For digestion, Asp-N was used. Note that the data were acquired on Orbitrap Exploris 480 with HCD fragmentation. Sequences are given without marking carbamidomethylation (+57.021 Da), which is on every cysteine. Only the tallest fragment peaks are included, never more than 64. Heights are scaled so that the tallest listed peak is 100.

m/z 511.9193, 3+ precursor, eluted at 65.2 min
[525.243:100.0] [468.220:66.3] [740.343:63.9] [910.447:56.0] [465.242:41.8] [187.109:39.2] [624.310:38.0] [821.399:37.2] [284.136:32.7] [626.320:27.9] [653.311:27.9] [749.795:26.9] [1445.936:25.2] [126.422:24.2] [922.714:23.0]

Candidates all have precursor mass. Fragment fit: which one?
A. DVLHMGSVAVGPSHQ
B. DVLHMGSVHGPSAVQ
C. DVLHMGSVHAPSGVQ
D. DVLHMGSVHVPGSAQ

A, i.e. DVLHMGSVAVGPSHQ. Matched b and y ions per candidate: 8 for A, 3 for B, 3 for C and 3 for D.

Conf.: 0.99
Identified fragments: a2 at 187.109; y2 at 284.136; b4 at 465.242; y4 at 468.220; y5 at 525.243; y6 at 624.310; b6 at 653.311; b7 at 740.343; b8-H2O at 821.399; b9 at 910.447